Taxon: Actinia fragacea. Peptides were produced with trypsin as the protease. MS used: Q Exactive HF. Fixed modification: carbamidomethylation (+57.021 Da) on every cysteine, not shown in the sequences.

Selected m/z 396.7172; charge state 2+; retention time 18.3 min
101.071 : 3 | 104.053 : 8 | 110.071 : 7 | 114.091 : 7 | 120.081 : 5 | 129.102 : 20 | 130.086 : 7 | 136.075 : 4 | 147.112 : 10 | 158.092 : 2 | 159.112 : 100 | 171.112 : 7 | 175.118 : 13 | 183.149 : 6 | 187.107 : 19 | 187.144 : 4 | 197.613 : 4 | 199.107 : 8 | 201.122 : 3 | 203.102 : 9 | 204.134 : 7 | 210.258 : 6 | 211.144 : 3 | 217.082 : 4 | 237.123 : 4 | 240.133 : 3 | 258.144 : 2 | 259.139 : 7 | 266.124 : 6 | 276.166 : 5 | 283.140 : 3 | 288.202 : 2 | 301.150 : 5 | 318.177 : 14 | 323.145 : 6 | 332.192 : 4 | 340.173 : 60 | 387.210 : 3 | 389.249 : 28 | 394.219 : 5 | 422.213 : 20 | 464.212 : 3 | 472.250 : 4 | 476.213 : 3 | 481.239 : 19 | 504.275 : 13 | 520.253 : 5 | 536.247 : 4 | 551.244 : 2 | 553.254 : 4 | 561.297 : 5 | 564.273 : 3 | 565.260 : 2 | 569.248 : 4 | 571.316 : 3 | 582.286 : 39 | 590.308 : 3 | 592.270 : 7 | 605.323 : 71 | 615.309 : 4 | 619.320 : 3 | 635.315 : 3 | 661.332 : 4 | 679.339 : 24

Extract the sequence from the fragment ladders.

The precursor ion (m/z 396.7172, charge 2+) has a neutral mass of 791.420 Da.

Reading the y ions from the C-terminus, with water plus a proton (19.018) as the start:
y1 147.112: +128.094 = K
y2 204.134: +57.022 = G
y3 318.177: +114.043 = N
y4 481.239: +163.062 = Y
y5 582.286: +101.047 = T
y6 679.339: +97.053 = P
From the final y ion to the whole peptide (MH+): 113.09 = L/I

So the match is LPTYNGK, and its mass works out to 791.418 Da. The masses do not tell L from I, so that choice is not read from the ladders.

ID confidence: firm, 99%
Matched peaks: 340.17: y6++ | 582.29: y5+ | 679.34: y6+ | 129.10: y1-H2O+ | 481.24: y4+ | 187.11: y2-NH3+ | 318.18: y3+ | 147.11: y1+ | 130.09: y1-NH3+ | 204.13: y2+ | 183.15: a2+ | 301.15: y3-NH3+ | 136.08: immonium Y | 661.33: y6-H2O+ | 211.14: b2+ | 464.21: y4-NH3+ | 564.27: y5-H2O+ | 476.21: int PTYN | 565.26: y5-NH3+